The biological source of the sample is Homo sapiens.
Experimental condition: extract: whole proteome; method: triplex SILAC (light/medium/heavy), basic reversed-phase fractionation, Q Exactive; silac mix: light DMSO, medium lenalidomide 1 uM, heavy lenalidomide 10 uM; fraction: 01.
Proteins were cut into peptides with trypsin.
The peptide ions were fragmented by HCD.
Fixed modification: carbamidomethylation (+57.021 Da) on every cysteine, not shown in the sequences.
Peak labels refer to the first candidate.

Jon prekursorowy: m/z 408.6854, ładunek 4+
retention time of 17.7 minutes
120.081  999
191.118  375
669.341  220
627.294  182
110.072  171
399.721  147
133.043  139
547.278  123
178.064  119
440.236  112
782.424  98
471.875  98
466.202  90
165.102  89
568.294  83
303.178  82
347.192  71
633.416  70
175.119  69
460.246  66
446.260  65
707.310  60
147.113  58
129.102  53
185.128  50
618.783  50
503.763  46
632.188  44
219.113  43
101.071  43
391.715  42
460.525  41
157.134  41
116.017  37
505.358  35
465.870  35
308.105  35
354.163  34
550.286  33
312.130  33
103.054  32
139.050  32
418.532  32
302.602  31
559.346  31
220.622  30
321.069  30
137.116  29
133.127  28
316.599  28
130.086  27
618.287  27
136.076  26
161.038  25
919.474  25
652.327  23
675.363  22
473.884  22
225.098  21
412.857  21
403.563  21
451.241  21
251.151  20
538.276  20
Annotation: 175.119 [y1], 303.178 [y2], 440.236 [y3], 220.622 [y3++], 568.294 [y4], 669.341 [y5], 782.424 [y6], 391.715 [y6++], 460.246 [y7++], 503.763 [y8++], 547.278 [y9++], 627.294 [y10++], 418.532 [y10+++], 707.310 [y11++], 471.875 [y11+++], 219.113 [b2], 550.286 [y4-H2O], 451.241 [y7-H2O++], 538.276 [y9-H2O++], 618.287 [y10-H2O++], 618.783 [y10-NH3++], 191.118 [a2], 225.098 [internal-SH], 251.151 [internal-HL], 308.105 [internal-FC], 312.130 [internal-SSH], 321.069 [internal-CC], 101.071 [immonium Q], 110.072 [immonium H], 120.081 [immonium F], 133.043 [immonium C(cam)]
Putative IDs:
1. AFCCSSHLTQHQR	99%
Mods: only the fixed ones
Protein: Zinc finger protein 302 (ZNF302, Q9NR11)
Residues: 428-440
Taxon: Homo sapiens
Precursor neutral mass: 1630.712 Da
Order not fixed by the main ion series: A1-F2